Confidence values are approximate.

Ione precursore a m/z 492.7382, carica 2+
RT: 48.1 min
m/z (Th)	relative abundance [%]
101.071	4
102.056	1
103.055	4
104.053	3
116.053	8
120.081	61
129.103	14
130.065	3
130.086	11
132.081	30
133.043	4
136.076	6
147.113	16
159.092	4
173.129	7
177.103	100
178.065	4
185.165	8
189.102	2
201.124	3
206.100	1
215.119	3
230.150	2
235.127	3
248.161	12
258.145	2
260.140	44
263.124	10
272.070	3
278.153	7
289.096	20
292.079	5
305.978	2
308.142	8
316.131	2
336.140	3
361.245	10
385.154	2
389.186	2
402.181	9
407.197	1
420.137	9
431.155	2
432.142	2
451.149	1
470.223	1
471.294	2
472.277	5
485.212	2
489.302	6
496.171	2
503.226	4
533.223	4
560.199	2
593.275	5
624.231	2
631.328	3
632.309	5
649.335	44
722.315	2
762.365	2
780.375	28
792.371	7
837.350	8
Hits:
1) (+57.02)-FMC(+57.02)QLTK: 0.85
PTMs: carbamidomethylation on the N-terminus and carbamidomethylation on C3
Error: +5.1 ppm
Explained intensity: 67%
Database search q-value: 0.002
Protein: Ferredoxin--NADP(+) reductase subunit alpha (CD630_15360, Q18C55)
Peak annotations: y1 147.113, y2 248.161, y3 361.245, y4 489.302, y5 649.335, y6 780.375, b2 336.140, b3 496.171, b4 624.231, y1-H2O 129.103, y1-NH3 130.086, y2-H2O 230.150, y4-H2O 471.294, y4-NH3 472.277, y5-H2O 631.328, y5-NH3 632.309, y6-H2O 762.365, a1 177.103, a2 308.142, int C(+57.02)Q 289.096, int MC(+57.02) 292.079, int C(+57.02)QL 402.181, int MC(+57.02)Q 420.137, int C(+57.02)QLT 503.226, int MC(+57.02)QL 533.223, immonium Q 101.071, immonium M 104.053, immonium F 120.081, immonium C(cam) 133.043

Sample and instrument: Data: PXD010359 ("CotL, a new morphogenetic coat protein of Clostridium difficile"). The biological source of the sample is Clostridioides difficile 630. Sample details: strain: 630; material: spores; extract: total spore proteins, urea 8 M. Protein cleavage by trypsin. Recorded with HCD fragmentation (instrument: Q Exactive HF).